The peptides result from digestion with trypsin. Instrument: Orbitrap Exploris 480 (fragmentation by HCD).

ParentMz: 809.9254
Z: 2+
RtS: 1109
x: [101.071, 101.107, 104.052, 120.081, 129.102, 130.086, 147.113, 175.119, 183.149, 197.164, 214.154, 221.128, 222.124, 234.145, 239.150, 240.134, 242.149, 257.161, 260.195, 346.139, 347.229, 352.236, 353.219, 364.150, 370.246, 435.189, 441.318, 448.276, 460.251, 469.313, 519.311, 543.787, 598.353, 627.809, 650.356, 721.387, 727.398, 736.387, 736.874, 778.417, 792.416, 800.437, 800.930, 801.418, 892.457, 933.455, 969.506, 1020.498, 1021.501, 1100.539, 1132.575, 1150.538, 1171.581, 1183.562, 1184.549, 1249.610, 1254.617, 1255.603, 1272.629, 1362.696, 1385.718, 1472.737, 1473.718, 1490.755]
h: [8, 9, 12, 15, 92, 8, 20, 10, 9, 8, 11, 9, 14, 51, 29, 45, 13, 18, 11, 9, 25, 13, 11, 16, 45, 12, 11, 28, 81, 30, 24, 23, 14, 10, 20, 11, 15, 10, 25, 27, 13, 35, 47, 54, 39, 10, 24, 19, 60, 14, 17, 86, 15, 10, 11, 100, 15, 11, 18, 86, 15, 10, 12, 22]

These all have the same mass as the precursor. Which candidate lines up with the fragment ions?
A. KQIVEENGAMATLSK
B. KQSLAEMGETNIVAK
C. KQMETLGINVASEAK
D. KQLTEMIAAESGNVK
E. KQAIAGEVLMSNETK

The peptide is KQIVEENGAMATLSK (A).

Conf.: 99%
Peak labels: {"y1": 147.113, "y2": 234.145, "y3": 347.229, "y4": 448.276, "y5": 519.311, "y6": 650.356, "y7": 721.387, "y8": 778.417, "y9": 892.457, "y10": 1021.501, "y11": 1150.538, "y12": 1249.610, "y13": 1362.696, "y14": 1490.755, "b2": 257.161, "b3": 370.246, "b4": 469.313, "b5": 598.353, "b6": 727.398, "b9": 969.506, "b10": 1100.539, "b11": 1171.581, "b12": 1272.629, "b13": 1385.718, "b14": 1472.737, "b14²⁺": 736.874, "y1-H2O": 129.102, "y1-NH3": 130.086, "y14-NH3": 1473.718, "b2-H2O": 239.150, "b2-NH3": 240.134, "b3-H2O": 352.236, "b3-NH3": 353.219, "b12-H2O": 1254.617, "b12-NH3": 1255.603, "b12-H2O²⁺": 627.809, "a1": 101.107, "a4": 441.318, "prec-H2O²⁺": 800.930, "prec-NH3²⁺": 801.418, "internal QI-CO": 214.154, "internal QI": 242.149, "immonium Q": 101.071, "immonium M": 104.052}